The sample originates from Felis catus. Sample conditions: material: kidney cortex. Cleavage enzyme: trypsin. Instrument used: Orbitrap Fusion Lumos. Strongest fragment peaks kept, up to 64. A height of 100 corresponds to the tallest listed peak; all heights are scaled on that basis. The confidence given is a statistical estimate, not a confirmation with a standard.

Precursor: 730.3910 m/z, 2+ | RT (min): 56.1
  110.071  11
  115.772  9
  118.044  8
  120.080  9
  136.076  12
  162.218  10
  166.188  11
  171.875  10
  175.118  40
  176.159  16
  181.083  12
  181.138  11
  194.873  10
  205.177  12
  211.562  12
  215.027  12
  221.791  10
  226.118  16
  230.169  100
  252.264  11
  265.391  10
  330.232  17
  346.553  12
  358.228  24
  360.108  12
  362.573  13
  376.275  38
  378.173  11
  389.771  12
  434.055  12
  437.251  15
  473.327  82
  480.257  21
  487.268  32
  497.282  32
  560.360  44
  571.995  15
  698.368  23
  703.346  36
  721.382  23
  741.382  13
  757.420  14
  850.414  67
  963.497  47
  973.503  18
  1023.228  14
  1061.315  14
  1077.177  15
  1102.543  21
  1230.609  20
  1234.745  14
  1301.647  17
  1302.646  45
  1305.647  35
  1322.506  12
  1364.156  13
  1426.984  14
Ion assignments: 120.08 F immonium; 175.12 y1; 226.12 int(PAG); 230.17 cleaved tag; 330.23 a1; 358.23 b1; 480.26 y5-NH3; 487.27 b2; 497.28 y5; 703.35 b4; 721.38 p-H2O++; 850.41 b5; 963.50 b6; 973.50 y9; 1102.54 y10
What it could be:
  (tmt)-QESEFLPPAGR (0.99)
PTMs: a TMT 6/10/11-plex tag on the N-terminus | Elemental formula: C62[13C]4H103N16[15N]O20 | Matched intensity: 41% | Backbone bonds with an ion: 6 of 10 | Source protein: Protein transport protein Sec31A (SEC31A, A0ABI7YAX8) | Species: Felis catus | Measured neutral mass: 1458.767 Da | Order not fixed by the main ion series: S3-E4, P7-G10